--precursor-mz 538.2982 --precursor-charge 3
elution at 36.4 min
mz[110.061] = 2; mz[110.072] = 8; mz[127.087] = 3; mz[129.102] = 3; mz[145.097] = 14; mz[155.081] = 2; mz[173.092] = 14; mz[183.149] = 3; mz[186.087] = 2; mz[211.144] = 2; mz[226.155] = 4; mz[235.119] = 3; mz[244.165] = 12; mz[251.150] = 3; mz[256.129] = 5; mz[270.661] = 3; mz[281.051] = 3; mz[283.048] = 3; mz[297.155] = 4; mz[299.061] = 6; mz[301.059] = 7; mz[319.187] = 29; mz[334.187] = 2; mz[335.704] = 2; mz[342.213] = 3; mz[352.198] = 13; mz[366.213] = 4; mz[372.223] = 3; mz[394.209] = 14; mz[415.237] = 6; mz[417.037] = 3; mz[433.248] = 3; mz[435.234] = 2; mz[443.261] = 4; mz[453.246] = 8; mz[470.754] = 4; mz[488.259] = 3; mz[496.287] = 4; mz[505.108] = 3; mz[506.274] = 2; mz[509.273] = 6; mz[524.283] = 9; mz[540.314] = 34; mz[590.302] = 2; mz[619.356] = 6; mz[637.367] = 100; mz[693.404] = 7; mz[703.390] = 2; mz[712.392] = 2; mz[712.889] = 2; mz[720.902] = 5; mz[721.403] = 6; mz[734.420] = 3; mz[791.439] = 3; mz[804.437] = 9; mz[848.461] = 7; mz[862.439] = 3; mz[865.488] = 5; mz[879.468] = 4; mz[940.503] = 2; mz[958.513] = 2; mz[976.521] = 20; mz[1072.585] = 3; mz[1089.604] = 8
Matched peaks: 637.37 y7; 540.31 y6; 319.19 y7++; 976.52 b10; 394.21 internal QPPA; 145.10 a2; 173.09 b2; 352.20 internal TLH; 244.17 y2; 524.28 b5; 110.07 imm(H); 1089.60 y12; 453.25 internal TTLH; 848.46 b9; 721.40 y15++ iso1; 720.90 y15++; 256.13 b3-H2O; 879.47 y10; 443.26 y5; 297.16 internal PAGA; 226.16 y2-H2O; 496.29 a5; 372.22 y4; 734.42 b7; 251.15 internal LH; 270.66 y6++; 1072.59 y12-NH3; 862.44 y10-NH3; 235.12 internal HP; 791.44 b8; 183.15 internal PL-CO; 129.10 y1-H2O; 334.19 internal TLH-H2O; 186.09 internal GQ; 211.14 internal PL; 506.27 b5-H2O; 958.51 b10-H2O; 712.89 y15-NH3++ iso1; 155.08 b2-H2O; 712.39 y15-NH3++
Best hit: ATTLHPLGGQPPAGAPK
Posterior probability: 0.99
Mods: none | Formula: C72H117N21O21 | Monoisotopic mass: 1611.8733 Da | Mass error: -0.3 ppm | Intensity explained: 79% | Bond coverage: 10 of 16 | Source protein: A-kinase anchor protein 17A (AKAP17A, Q02040) | Protein's organism: Homo sapiens | Measured neutral mass: 1611.873 Da

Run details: The sample was taken from Homo sapiens. Fragmentation: HCD.